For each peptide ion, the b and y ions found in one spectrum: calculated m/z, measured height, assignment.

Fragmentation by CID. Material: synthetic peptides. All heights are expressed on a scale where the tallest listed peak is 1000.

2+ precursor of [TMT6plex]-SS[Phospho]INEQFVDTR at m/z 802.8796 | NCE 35
276.167 (1000) y2+
317.202 (80) b1+
391.194 (110) y3+
447.719 (20) y7++
484.201 (80) b2+
490.262 (120) y4+
504.741 (180) y8++
561.283 (40) y9++
597.285 (100) b3+
637.330 (150) y5+
644.782 (40) y10++
711.328 (100) b4+
765.389 (430) y6+
840.370 (240) b5+
894.432 (150) y7+
968.429 (120) b6+
1008.474 (350) y8+
1115.497 (140) b7+
1121.559 (500) y9+
1214.566 (270) b8+
1288.557 (40) y10+
1329.593 (900) b9+
1430.640 (80) b10+

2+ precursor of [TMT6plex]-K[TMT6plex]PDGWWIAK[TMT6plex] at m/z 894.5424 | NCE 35
376.276 (130) y1+
447.313 (180) y2+
521.808 (10) b5++
560.397 (110) y3+
587.428 (760) b1+
601.332 (20) y8++
614.848 (50) b6++
671.390 (30) b7++
706.908 (70) b8++
746.476 (150) y4+
799.508 (1000) b3+
856.529 (20) b4+
932.556 (30) y5+
989.577 (990) y6+
1042.609 (70) b5+
1104.604 (20) y7+
1201.657 (850) y8+
1228.688 (100) b6+
1341.772 (150) b7+
1412.809 (120) b8+

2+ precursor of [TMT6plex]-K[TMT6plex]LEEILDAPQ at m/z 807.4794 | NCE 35
244.129 (70) y2+
315.166 (40) y3+
536.344 (60) b5++
543.277 (20) y5+
587.428 (30) b1+
592.886 (80) b6++
650.400 (1000) b7++
656.361 (10) y6+
685.918 (670) b8++
700.512 (70) b2+
734.445 (130) b9++
785.404 (40) y7+
829.555 (20) b3+
958.597 (20) b4+
1027.531 (20) y9+
1071.681 (50) b5+
1184.766 (40) b6+
1299.792 (100) b7+
1370.830 (280) b8+

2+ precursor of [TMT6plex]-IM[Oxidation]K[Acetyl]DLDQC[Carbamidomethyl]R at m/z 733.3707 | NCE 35
335.150 (30) y2+
343.254 (140) b1+
463.208 (1000) y3+
490.290 (40) b2+
562.247 (20) y8++
578.235 (50) y4+
646.315 (20) b8++
660.395 (50) b3+
691.319 (780) y5+
775.422 (490) b4+
806.346 (60) y6+
888.506 (70) b5+
976.452 (70) y7+
1003.533 (660) b6+
1123.487 (80) y8+
1131.592 (60) b7+
1291.622 (30) b8+

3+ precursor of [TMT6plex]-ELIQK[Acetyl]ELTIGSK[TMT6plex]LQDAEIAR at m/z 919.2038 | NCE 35
359.240 (340) y3+
442.276 (10) b5++
472.297 (170) b2+
488.283 (60) y4+
506.797 (130) b6++
559.320 (1000) y5+
585.381 (400) b3+
613.863 (40) b8++
674.347 (200) y6+
680.393 (60) y10++
708.904 (140) y11++
713.440 (260) b4+
765.446 (210) y12++
802.405 (210) y7+
815.970 (180) y13++
872.512 (340) y14++
883.545 (210) b5+
915.489 (20) y8+
937.033 (90) y15++
977.603 (150) b13++
1012.588 (210) b6+
1022.086 (140) y16++
1041.632 (230) b14++
1086.115 (320) y17++
1099.146 (730) b15++
1125.672 (310) b7+
1134.664 (30) b16++
1142.657 (170) y18++
1199.186 (420) b17++
1226.719 (50) b8+
1255.728 (200) b18++
1272.747 (30) y9+
1291.246 (370) b19++
1339.803 (10) b9+
1359.779 (70) y10+
1396.825 (80) b10+
1416.801 (160) y11+
1630.932 (60) y13+
1744.017 (50) y14+

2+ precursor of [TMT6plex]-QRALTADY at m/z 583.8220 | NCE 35
297.108 (20) y2+
349.729 (10) b4++
400.253 (20) b5++
435.772 (40) b6++
493.285 (1000) b7++
870.536 (10) b6+

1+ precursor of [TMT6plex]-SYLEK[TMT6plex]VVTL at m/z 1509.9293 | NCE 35
480.266 (10) b2+
593.350 (30) b3+
722.392 (80) b4+
788.544 (90) y5+
917.587 (50) y6+
1030.671 (40) y7+
1079.650 (670) b5+
1178.719 (900) b6+
1193.734 (50) y8+
1277.787 (1000) b7+
1378.835 (420) b8+

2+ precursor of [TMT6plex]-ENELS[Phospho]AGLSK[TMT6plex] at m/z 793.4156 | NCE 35
359.213 (140) b1+
376.276 (510) y1+
436.228 (10) y6++
463.308 (440) y2+
473.256 (160) b2+
557.291 (10) y8++
576.392 (90) y3+
602.298 (360) b3+
614.313 (30) y9++
633.413 (270) y4+
704.450 (630) y5+
715.382 (1000) b4+
871.449 (230) y6+
882.381 (20) b5+
953.418 (40) b6+
984.533 (60) y7+
1010.439 (90) b7+
1113.575 (50) y8+
1123.523 (90) b8+
1210.555 (70) b9+
1227.618 (80) y9+

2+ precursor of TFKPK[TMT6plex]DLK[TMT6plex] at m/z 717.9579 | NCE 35
249.123 (10) b2+
376.276 (1000) y1+
377.218 (490) b3+
416.268 (40) b5++
473.782 (360) b6++
474.271 (80) b4+
481.326 (20) y4++
489.360 (520) y2+
529.852 (180) y5++
530.324 (90) b7++
593.900 (40) y6++
604.387 (280) y3+
667.434 (200) y7++
831.529 (60) b5+
946.556 (250) b6+
961.645 (130) y4+
1058.697 (480) y5+
1059.640 (450) b7+
1186.792 (10) y6+

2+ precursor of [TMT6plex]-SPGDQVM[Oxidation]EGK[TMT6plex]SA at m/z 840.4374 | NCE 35
317.202 (200) b1+
586.303 (1000) b4+
591.366 (400) y4+
682.340 (300) y11++
720.409 (200) y5+
752.398 (200) b10++
795.914 (200) b11++
813.430 (100) b6+
1089.508 (100) b8+
1094.571 (500) y8+
1363.672 (300) y11+

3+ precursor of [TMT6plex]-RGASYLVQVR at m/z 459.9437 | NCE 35
175.119 (160) y1+
193.639 (30) b1++
222.150 (20) b2++
251.161 (10) y4++
257.669 (60) b3++
274.187 (70) y2+
301.185 (80) b4++
382.716 (190) b5++
386.271 (20) b1+
402.246 (290) y3+
439.258 (500) b6++
443.293 (100) b2+
488.793 (270) b7++
501.314 (480) y4+
552.822 (1000) b8++
601.362 (60) b4+
602.356 (210) b9++
614.398 (250) y5+
764.425 (60) b5+
777.462 (70) y6+
864.494 (20) y7+
877.509 (60) b6+
935.531 (10) y8+
976.578 (50) b7+
992.552 (20) y9+
1104.636 (20) b8+

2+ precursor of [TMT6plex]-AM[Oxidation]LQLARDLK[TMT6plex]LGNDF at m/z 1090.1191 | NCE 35
807.992 (100) b10++
864.534 (200) b11++
922.520 (100) y6+
1007.580 (1000) b14++
1035.604 (600) y7+
1144.635 (300) b8+

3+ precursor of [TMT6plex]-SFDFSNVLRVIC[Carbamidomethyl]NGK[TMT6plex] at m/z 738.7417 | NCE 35
317.202 (40) b1+
376.276 (70) y1+
433.297 (80) y2+
464.271 (40) b2+
538.316 (40) y7++
547.340 (90) y3+
579.298 (510) b3+
594.858 (30) y8++
644.392 (50) y9++
648.351 (120) b9++
697.885 (70) b10++
701.414 (50) y10++
707.371 (350) y4+
726.366 (80) b4+
744.930 (40) y11++
754.427 (170) b11++
813.398 (40) b5+
818.464 (1000) y12++
820.455 (170) y5+
834.443 (50) b12++
875.977 (110) y13++
891.464 (70) b13++
919.523 (110) y6+
927.441 (100) b6+
949.511 (140) y14++
1026.509 (60) b7+
1139.593 (30) b8+
1507.847 (10) b11+

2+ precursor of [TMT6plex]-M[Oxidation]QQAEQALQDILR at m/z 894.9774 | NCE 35
288.203 (50) y2+
377.206 (160) b1+
401.287 (1000) y3+
505.264 (70) b2+
633.323 (160) b3+
644.373 (190) y5+
704.360 (130) b4+
706.878 (20) y12++
757.457 (230) y6+
828.494 (260) y7+
833.402 (370) b5+
956.552 (480) y8+
961.461 (190) b6+
1032.498 (210) b7+
1085.595 (260) y9+
1145.582 (200) b8+
1156.632 (330) y10+
1273.641 (130) b9+
1284.691 (170) y11+
1388.668 (490) b10+
1412.749 (230) y12+
1501.752 (70) b11+
1614.836 (130) b12+